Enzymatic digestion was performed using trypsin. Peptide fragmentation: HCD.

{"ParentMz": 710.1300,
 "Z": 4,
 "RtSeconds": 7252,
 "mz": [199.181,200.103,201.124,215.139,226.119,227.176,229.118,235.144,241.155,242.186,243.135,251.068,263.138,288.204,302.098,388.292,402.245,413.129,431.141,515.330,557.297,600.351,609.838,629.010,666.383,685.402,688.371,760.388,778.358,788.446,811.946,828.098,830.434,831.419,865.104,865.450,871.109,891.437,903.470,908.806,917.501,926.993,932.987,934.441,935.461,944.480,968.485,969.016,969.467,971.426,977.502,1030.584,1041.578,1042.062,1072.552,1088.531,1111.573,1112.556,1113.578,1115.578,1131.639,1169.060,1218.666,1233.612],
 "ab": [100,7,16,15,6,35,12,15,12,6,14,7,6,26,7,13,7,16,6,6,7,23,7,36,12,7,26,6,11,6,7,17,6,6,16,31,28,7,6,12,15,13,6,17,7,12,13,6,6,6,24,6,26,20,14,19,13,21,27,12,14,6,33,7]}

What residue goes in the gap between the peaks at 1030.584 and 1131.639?
The gap amounts to 101.055; the matching residue is threonine (T) at residue mass 101.048.

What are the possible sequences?
LLEGEDVKTTEYQLSTLEERDIKK (confident)

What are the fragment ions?
a2	199.18
b2	227.18
internal GED	302.10
y3	388.29
internal EGED	431.14
y10²⁺	609.84
y11²⁺	666.38
y13²⁺	811.95
y21³⁺	828.10
y22³⁺	871.11
y23³⁺	908.81
y7	917.50
y15²⁺	926.99
b9-NH3	968.49
y16-NH3²⁺	969.02
y16²⁺	977.50
y8	1030.58
y17²⁺	1041.58
y9	1131.64
y10	1218.67